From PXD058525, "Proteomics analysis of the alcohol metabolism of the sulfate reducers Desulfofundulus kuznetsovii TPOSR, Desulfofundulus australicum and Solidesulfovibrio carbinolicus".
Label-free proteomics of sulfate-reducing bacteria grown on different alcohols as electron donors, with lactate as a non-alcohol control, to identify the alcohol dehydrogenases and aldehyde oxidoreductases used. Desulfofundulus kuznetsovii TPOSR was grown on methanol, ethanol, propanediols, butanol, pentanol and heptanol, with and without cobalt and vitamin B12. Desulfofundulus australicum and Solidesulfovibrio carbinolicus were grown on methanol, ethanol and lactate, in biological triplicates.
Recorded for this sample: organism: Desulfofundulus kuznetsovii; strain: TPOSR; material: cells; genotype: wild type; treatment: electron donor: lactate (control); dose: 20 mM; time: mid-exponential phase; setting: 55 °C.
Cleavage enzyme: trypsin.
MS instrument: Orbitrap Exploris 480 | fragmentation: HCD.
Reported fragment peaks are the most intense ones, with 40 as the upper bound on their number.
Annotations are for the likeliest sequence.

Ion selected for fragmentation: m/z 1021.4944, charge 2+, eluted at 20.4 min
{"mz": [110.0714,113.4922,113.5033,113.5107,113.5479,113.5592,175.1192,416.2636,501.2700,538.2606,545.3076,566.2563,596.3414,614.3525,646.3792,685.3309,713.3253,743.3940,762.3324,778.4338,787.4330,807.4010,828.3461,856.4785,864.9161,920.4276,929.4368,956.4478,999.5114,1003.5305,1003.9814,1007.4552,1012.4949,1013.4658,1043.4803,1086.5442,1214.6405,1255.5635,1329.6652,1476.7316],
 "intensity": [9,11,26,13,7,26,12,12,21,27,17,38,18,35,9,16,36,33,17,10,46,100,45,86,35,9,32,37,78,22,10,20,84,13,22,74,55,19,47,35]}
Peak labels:
| m/z | ion |
|---|---|
| 807.4010 | y13^2+ |
| 1012.4949 | precursor-H2O^2+ |
| 999.5114 | y8 |
| 1086.5442 | y9 |
| 1214.6405 | y10 |
| 1329.6652 | y11 |
| 787.4330 | y6 |
| 828.3461 | b7 |
| 566.2563 | b5 |
| 956.4478 | b8 |
| 713.3253 | b6 |
| 864.9161 | y14^2+ |
| 1476.7316 | y12 |
| 929.4368 | y15^2+ |
| 538.2606 | a5 |
| 1043.4803 | b9 |
| 1255.5635 | b11 |
| 545.3076 | y4 |
| 685.3309 | a6 |
| 175.1192 | y1 |
| 416.2636 | y3 |
| 920.4276 | y15-H2O^2+ |
| 110.0714 | imm(H) |
ID: AIEDHFDKSPDLEEQLR - secure
Elemental formula: C88H136N24O32
Calculated mass: 2040.9752 Da
Error: -0.5 ppm
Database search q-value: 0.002
Measured neutral mass: 2040.974 Da
Stretches of unproven order: A1-I2, P10-D11, L12-E13, Q15-L16